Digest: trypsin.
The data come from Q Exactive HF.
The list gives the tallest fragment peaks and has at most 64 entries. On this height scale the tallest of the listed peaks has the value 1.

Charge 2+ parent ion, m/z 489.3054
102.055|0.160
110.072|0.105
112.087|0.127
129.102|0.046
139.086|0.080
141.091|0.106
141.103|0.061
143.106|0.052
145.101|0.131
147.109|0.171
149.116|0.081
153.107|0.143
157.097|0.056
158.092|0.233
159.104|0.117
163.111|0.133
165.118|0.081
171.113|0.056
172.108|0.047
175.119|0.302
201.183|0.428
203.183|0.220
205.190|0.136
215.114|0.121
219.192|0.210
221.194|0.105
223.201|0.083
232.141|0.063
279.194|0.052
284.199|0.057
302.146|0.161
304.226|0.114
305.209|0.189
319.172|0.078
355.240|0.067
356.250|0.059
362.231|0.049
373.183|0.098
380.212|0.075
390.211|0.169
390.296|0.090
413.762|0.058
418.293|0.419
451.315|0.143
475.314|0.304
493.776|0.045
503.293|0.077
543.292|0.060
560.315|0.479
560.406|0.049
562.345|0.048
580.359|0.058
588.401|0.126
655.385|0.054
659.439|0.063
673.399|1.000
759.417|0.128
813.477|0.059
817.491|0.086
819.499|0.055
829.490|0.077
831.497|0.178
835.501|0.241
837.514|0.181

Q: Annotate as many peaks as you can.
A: 175.119 (y1 +R) | 232.141 (y2 +G) | 319.172 (y3 +S) | 390.211 (y4 +A) | 503.293 (y5 +I) | 560.315 (y6 +G) | 418.293 (b1 +(+304.21)-L) | 475.314 (b2 +G) | 588.401 (b3 +I) | 659.439 (b4 +A) | 158.092 (y1-NH3) | 215.114 (y2-NH3) | 302.146 (y3-NH3) | 373.183 (y4-NH3) | 543.292 (y6-NH3) | 390.296 (a1) | 560.406 (a3) | 112.087 (imm(R-NH3))

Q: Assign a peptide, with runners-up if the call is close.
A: (+304.21)-LGIASGR
Conf.: high